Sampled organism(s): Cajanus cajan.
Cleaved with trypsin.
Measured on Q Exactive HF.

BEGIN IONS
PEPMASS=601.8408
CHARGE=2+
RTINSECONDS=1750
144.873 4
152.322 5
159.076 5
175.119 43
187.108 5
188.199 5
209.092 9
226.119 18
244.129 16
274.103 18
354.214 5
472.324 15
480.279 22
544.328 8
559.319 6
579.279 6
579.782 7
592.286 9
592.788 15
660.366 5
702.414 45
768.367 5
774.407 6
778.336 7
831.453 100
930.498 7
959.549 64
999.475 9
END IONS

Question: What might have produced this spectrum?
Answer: DKKETELIAR
Conf.: 99%

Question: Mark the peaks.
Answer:
ion	m/z
y1	175.119
b2-H2O	226.119
b2	244.129
b3-H2O	354.214
y4	472.324
y8++	480.279
y9++	544.328
y6	702.414
y7	831.453
y8	959.549

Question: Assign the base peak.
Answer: The ion at m/z 831.453 is y7, corresponding to the last 7 residues (ETELIAR), charge 1+.

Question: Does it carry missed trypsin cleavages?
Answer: Yes; the enzyme missed 2, after K2 and K3.

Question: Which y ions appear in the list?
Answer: y1, y4, y6, y7, y8 and y9.